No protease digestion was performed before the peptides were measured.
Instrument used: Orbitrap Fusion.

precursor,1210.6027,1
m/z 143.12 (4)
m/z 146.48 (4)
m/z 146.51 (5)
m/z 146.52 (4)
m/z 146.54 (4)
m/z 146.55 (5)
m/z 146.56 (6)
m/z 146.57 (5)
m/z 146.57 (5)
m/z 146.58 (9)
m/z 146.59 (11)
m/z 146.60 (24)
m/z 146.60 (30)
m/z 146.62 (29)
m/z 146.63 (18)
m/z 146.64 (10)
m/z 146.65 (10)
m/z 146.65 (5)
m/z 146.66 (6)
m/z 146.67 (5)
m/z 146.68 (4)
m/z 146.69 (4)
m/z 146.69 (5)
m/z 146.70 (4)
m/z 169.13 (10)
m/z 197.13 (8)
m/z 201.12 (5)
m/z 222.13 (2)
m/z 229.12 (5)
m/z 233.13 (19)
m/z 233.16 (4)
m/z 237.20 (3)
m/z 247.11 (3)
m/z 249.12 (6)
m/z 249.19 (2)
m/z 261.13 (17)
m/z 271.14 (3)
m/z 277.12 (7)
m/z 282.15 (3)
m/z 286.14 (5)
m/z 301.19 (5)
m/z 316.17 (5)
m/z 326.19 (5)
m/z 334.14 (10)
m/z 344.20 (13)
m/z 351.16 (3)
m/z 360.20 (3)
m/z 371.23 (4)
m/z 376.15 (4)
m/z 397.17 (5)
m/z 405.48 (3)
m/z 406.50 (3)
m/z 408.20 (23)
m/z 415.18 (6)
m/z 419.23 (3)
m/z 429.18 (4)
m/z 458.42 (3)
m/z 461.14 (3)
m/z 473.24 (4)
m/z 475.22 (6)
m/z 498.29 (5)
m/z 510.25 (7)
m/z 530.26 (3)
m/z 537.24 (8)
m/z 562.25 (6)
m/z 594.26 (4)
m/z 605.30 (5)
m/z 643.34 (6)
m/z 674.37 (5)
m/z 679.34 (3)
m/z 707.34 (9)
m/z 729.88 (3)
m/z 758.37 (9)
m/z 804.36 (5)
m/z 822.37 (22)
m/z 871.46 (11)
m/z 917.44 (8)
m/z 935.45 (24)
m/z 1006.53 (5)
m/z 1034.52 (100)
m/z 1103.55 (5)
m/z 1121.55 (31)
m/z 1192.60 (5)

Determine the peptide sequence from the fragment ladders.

The precursor at m/z 1210.6027, charge 1+, has a neutral mass of 1209.595 Da.

b ladder, starting at 1.007 for a proton, read from the N-terminus:
b2 261.13: +260.12 = a gap (could be L/I + M(+15.99), or P + Y, in either order)
b3 408.20: +147.07 = F
b4 537.24: +129.04 = E
b5 594.26: +57.02 = G
b6 707.34: +113.08 = L/I
b7 822.37: +115.03 = D
b8 935.45: +113.08 = L/I
b9 1034.52: +99.07 = V
b10 1121.55: +87.03 = S
Last b ion to MH+ minus water: 71.04 = A

Partial sequence: [260.12 Da]FEGLDLVSA. Leu and Ile weigh the same, so both are written L.

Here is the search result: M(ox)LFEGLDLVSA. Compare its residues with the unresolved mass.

260.12 Da is M(ox)L, whose residues add up to 260.119.
Its calculated mass is 1209.595 Da, and the precursor gives 1209.595.

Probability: 99%
Marked peaks: 197.13 b2-CH4SO | 233.13 a2 | 261.13 b2 | 286.14 int(GLD) | 334.14 int(FEG) | 344.20 b3-CH4SO | 371.23 y4-H2O | 408.20 b3 | 415.18 int(EGLD) | 473.24 b4-CH4SO | 530.26 b5-CH4SO | 537.24 b4 | 594.26 b5 | 643.34 b6-CH4SO | 674.37 y7 | 679.34 a6 | 707.34 b6 | 758.37 b7-CH4SO | 804.36 b7-H2O | 822.37 b7 | 871.46 b8-CH4SO | 917.44 b8-H2O | 935.45 b8 | 1006.53 a9 | 1034.52 b9 | 1103.55 b10-H2O | 1121.55 b10 | 1192.60 p-H2O